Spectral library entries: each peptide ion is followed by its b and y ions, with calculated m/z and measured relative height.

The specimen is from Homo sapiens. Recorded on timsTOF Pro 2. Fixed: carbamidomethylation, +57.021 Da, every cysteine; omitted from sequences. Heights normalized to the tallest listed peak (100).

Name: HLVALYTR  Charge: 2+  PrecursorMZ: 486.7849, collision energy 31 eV
439.230 34 y(3)
552.314 100 y(4)
623.351 81 y(5)
697.403 36 b(6)
722.420 91 y(6)
835.504 39 y(7)

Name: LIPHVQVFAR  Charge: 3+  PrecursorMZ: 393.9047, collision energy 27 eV
393.224 55 y(3)
428.743 72 y(7)^2
477.269 52 y(8)^2
492.293 40 y(4)
560.355 40 b(5)
620.352 57 y(5)
719.420 100 y(6)
856.479 74 y(7)
953.532 26 y(8)

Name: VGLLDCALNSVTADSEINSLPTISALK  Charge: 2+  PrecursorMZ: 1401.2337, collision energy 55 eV
331.234 33 y(3)
418.266 100 y(4)
531.350 17 y(5)
632.398 17 y(6)
729.360 19 b(7)
729.451 27 y(7)
842.444 33 b(8)
842.535 3 y(8)
929.567 42 y(9)
956.487 10 b(9)
1043.519 37 b(10)
1043.609 10 y(10)
1142.587 24 b(11)
1156.694 27 y(11)
1243.635 15 b(12)
1314.672 26 b(13)
1429.699 14 b(14)

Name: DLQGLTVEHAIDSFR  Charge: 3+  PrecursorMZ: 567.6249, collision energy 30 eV
322.187 34 y(2)
357.177 26 b(3)
409.219 61 y(3)
414.198 41 b(4)
423.217 26 y(7)^2
487.738 36 y(8)^2
524.246 35 y(4)
537.272 33 y(9)^2
587.796 67 y(10)^2
637.330 44 y(5)
644.338 29 y(11)^2
672.849 100 y(12)^2
708.367 26 y(6)
727.398 24 b(7)
736.878 32 y(13)^2
845.426 21 y(7)
974.469 15 y(8)
1064.537 15 b(10)
1073.537 23 y(9)
1174.585 15 y(10)
1177.621 17 b(11)

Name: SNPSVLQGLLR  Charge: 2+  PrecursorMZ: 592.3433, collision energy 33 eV
386.167 31 b(4)
401.287 48 y(3)
458.309 46 y(4)
485.235 46 b(5)
586.367 100 y(5)
598.320 15 b(6)
699.451 89 y(6)
726.378 4 b(7)
798.520 69 y(7)
885.552 40 y(8)
982.604 90 y(9)

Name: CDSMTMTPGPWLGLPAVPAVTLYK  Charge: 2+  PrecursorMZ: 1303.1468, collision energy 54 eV
494.137 53 b(4)
524.308 92 y(4)
623.376 100 y(5)
791.466 90 y(7)
827.273 68 b(7)
924.326 60 b(8)
1058.625 92 y(10)
1078.400 67 b(10)
1228.730 36 y(12)

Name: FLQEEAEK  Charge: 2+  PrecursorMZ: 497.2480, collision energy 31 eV
261.160 39 b(2)
276.155 47 y(2)
389.218 33 b(3)
476.235 40 y(4)
518.261 45 b(4)
605.278 100 y(5)
733.336 62 y(6)
846.420 15 y(7)
847.383 17 b(7)

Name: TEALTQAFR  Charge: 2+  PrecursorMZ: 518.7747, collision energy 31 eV
231.098 52 b(2)
302.135 25 b(3)
322.187 29 y(2)
393.224 47 y(3)
521.283 30 y(4)
622.331 28 y(5)
735.415 62 y(6)
806.452 100 y(7)
935.495 17 y(8)

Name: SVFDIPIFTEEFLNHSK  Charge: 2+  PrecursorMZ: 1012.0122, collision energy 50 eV
334.176 97 b(3)
371.204 81 y(3)
449.203 61 b(4)
485.247 100 y(4)
562.287 55 b(5)
598.331 40 y(5)
659.340 76 b(6)
745.399 41 y(6)
772.424 8 b(7)
874.442 60 y(7)
919.492 57 b(8)
1003.484 59 y(8)
1104.532 55 y(9)
1251.600 44 y(10)
1278.625 54 b(11)
1364.684 29 y(11)
1461.737 63 y(12)

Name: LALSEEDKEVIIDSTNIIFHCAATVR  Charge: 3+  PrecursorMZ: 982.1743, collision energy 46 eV
259.158 6 y(5)^2
298.213 23 b(3)
375.235 50 y(3)
407.703 100 y(7)^2
514.287 36 b(5)
517.309 39 y(5)
651.343 46 y(11)^2
670.869 70 b(12)^2
677.340 64 y(6)
728.383 64 b(13)^2
745.383 50 y(13)^2
758.357 6 b(7)
814.399 40 y(7)
961.467 38 y(8)
965.514 73 y(17)^2
1015.494 47 b(9)
1074.551 20 y(9)
1094.083 46 y(19)^2
1114.563 51 b(10)
1340.731 17 b(12)
1380.697 66 y(24)^2
1385.702 48 b(25)^2
1402.726 14 y(12)
1489.758 38 y(13)

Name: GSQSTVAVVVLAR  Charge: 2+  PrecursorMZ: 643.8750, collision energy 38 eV
246.156 91 y(2)
458.309 51 y(4)
557.377 64 y(5)
656.445 65 y(6)
727.482 68 y(7)
730.373 10 b(8)
826.551 100 y(8)
927.599 63 y(9)
1014.631 50 y(10)

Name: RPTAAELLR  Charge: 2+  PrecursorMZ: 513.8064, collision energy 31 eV
288.203 82 y(2)
401.287 68 y(3)
497.283 100 b(5)
626.326 77 b(6)
672.404 36 y(6)
739.410 21 b(7)
773.452 63 y(7)
852.494 47 b(8)
870.504 69 y(8)

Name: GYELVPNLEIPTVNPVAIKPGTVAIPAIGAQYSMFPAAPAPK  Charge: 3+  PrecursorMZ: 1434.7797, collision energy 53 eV
350.135 15 b(3)
463.219 18 b(4)
483.293 34 y(5)
562.287 100 b(5)
651.382 41 y(7)
858.943 24 y(17)^2
886.467 22 b(8)
1015.509 33 b(9)
1128.098 20 y(23)^2
1128.594 19 b(10)
1152.136 7 b(22)^2
1192.146 24 y(24)^2
1248.688 53 y(25)^2
1284.206 18 y(26)^2
1293.731 32 b(25)^2
1425.762 12 b(13)
1439.288 21 y(29)^2
1587.873 31 y(32)^2